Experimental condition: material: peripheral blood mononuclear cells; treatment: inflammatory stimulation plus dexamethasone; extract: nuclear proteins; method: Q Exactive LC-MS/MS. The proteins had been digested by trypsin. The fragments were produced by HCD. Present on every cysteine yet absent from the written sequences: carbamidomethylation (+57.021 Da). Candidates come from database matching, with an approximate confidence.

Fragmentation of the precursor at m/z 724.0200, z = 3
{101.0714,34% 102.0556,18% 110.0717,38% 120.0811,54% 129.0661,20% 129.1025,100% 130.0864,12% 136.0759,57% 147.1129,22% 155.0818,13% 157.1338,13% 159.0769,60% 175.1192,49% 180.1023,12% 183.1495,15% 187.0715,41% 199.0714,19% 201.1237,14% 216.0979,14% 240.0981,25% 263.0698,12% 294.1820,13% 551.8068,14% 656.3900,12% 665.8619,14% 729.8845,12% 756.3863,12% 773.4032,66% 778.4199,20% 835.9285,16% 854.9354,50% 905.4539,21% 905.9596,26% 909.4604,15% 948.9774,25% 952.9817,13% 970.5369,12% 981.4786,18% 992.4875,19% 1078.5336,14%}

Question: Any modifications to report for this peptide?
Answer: Nope.

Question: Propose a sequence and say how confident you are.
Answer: DASSTYSQVENLNRELTSR, probability 99%

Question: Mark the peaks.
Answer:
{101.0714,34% [imm Q] 102.0556,18% [imm E] 110.0717,38% [n/a] 120.0811,54% [n/a] 129.0661,20% [n/a] 129.1025,100% [n/a] 130.0864,12% [n/a] 136.0759,57% [imm Y] 147.1129,22% [n/a] 155.0818,13% [n/a] 157.1338,13% [n/a] 159.0769,60% [a2] 175.1192,49% [y1] 180.1023,12% [n/a] 183.1495,15% [n/a] 187.0715,41% [b2] 199.0714,19% [n/a] 201.1237,14% [n/a] 216.0979,14% [int SQ] 240.0981,25% [n/a] 263.0698,12% [n/a] 294.1820,13% [n/a] 551.8068,14% [y9++] 656.3900,12% [n/a] 665.8619,14% [y11++] 729.8845,12% [y12++] 756.3863,12% [n/a] 773.4032,66% [y13++] 778.4199,20% [n/a] 835.9285,16% [n/a] 854.9354,50% [y14++] 905.4539,21% [y15++] 905.9596,26% [y15++ isotope] 909.4604,15% [n/a] 948.9774,25% [y16++] 952.9817,13% [n/a] 970.5369,12% [y8-H2O] 981.4786,18% [n/a] 992.4875,19% [y17++] 1078.5336,14% [n/a]}

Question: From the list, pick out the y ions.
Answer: y1, y9, y11, y12, y13, y14, y15, y16 and y17.

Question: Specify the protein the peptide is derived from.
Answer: Leucine-rich repeat and WD repeat-containing protein 1 (LRWD1, Q9UFC0), residues 126 to 144.